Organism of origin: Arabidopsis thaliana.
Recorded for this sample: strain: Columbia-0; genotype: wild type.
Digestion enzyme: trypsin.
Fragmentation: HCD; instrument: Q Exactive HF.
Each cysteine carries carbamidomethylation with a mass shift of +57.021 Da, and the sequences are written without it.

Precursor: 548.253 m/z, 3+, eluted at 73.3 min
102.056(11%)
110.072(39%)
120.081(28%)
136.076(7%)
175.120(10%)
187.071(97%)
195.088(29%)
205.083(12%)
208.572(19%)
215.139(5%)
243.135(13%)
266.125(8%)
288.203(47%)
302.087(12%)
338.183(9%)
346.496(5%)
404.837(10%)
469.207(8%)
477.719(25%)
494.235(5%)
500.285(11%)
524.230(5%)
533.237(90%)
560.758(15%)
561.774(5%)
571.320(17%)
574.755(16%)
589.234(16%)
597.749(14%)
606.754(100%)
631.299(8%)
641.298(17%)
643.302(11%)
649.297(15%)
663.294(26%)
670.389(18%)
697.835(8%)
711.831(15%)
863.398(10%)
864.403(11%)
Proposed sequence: GHGTWHFNQM[Oxidation]LLEG
P(correct): 0.90
Molecular formula: C73H103N21O21S
Theoretical neutral mass: 1641.7358 Da
Backbone bonds with an ion: 6 of 13
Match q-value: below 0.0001
Annotation: imm. E at 102.056; imm. H at 110.072; imm. F at 120.081; y_2-H2O at 187.071; b_2 at 195.088; y_2 at 205.083; internal-LE-CO at 215.139; internal-LE at 243.135; b_8^2 at 469.207; b_9-H2O^2 at 524.230; b_9^2 at 533.237; b_10-H2O^2 at 597.749; b_10^2 at 606.754; b_11^2 at 663.294
Likely co-fragmented peptide: HQIDFLSSHGYHVVAPDLR [z=4] - y_1 at 175.120; b_2 at 266.125; y_2 at 288.203; b_4 at 494.235; y_4 at 500.285; y_5 at 571.320; y_6 at 670.389